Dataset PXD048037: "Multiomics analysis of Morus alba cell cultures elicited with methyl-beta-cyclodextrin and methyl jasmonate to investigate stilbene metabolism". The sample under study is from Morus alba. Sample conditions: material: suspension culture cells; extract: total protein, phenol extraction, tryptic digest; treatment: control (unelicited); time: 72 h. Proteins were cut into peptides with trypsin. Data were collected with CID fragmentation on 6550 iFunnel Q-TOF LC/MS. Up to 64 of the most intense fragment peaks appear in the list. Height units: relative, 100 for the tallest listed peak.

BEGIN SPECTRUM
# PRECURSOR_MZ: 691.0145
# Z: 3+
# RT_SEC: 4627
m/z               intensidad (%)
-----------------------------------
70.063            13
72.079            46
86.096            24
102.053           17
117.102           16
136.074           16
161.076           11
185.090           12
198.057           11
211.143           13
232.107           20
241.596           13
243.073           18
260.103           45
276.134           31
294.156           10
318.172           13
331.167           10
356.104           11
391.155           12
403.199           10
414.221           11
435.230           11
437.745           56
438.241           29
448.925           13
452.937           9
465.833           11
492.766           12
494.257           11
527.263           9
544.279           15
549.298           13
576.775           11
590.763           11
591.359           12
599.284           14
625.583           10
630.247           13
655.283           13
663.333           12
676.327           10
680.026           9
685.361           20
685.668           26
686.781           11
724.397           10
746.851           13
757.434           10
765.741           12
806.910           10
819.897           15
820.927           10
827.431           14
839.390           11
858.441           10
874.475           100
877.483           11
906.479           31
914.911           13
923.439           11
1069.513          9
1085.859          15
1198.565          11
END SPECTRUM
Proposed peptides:
  VC(+57.02)PSHILDFQPGEAFVVR - 0.90
PTMs: carbamidomethylation on C2 | Precursor error: -6.8 ppm | Bond coverage: 5 of 17 | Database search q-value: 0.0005 | Protein: Carbonic anhydrase (L484_027772, W9S1R3) | Location: 92-109 | Observed mass: 2070.022 Da | Stretches of unproven order: V1-C2, P3-F9, P11-G12, A14-R18
Peak identities:
m/z 591.359: y5
m/z 874.475: y8
m/z 437.745: y8(2+)
m/z 906.479: y16(2+)
m/z 260.103: b2
m/z 1069.513: b9
m/z 599.284: b10(2+)
m/z 676.327: b12(2+)
m/z 492.766: y9-H2O(2+)
m/z 70.063: P immonium
m/z 72.079: V immonium
m/z 86.096: L/I immonium